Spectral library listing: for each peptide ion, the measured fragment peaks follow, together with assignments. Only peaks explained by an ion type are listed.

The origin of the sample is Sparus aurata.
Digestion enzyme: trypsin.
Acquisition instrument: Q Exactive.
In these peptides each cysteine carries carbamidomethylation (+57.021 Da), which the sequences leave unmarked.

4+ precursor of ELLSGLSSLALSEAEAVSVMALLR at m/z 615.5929
171.112  3.9 internal-GL
173.091  4.2 internal-EA-28
173.128  9.0 internal-LS-28
175.118  32.7 y1
183.111  6.2 internal-LS-18
185.127  7.1 internal-LA
187.107  6.9 internal-VS
189.086  6.4 internal-SE-28
199.070  6.0 internal-SE-18
199.179  10.8 internal-LL-28
201.086  26.9 internal-EA
201.122  11.9 internal-LS
203.084  3.8 internal-MA
215.138  27.1 a2
217.081  18.1 internal-SE
225.122  5.5 b2-18
227.173  3.8 internal-LL
240.133  7.3 internal-LSG-18
243.133  20.6 b2
254.148  4.3 internal-SLA-18
258.143  9.2 internal-LSG
270.107  4.6 internal-SEA-18
271.175  8.7 y2-17
272.123  13.6 internal-AEA
272.159  5.2 internal-SLA
288.117  16.1 internal-SEA
288.201  11.9 y2
300.153  3.7 internal-EAV
302.184  4.9 y5^2
312.154  5.8 internal-LSE-18
316.167  4.3 internal-MAL
330.163  3.7 internal-LSE
338.205  9.2 b3-18
356.217  5.2 b3
401.284  16.8 y3
417.160  6.3 internal-SEAE
425.238  6.6 b4-18
472.273  4.5 a5
472.322  52.5 y4
482.258  13.4 b5-18
500.269  7.9 b5
595.342  10.1 b6-18
603.361  78.1 y5
613.354  8.9 b6
682.374  7.8 b7-18
702.429  29.1 y6
769.411  9.3 b8-18
787.421  6.8 b8
789.461  100.0 y7
882.490  5.9 b9-18
888.529  29.2 y8
953.523  5.1 b10-18
959.564  23.6 y9
1088.606  10.3 y10
1159.643  12.3 y11
Reliability: firm, 99%

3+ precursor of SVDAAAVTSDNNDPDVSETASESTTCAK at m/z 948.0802
213.087  32.8 internal-DP
214.118  20.2 internal-AAA
258.108  22.7 internal-DAA
302.134  28.9 b3
329.145  30.5 internal-DAAA
355.161  22.9 b4-18
378.180  27.9 y3
426.198  62.9 b5-18
444.208  24.1 b5
479.228  17.9 y4
497.235  91.0 b6-18
515.246  40.8 b6
580.275  30.6 y5
614.316  18.3 b7
667.305  70.3 y6
778.341  16.9 y7-18
796.351  32.9 y7
883.380  100.0 y8
954.419  48.9 y9
1055.466  54.9 y10
1271.542  66.2 y12
1582.685  24.2 y15
1583.690  27.1 y15+i
Reliability: firm, 99%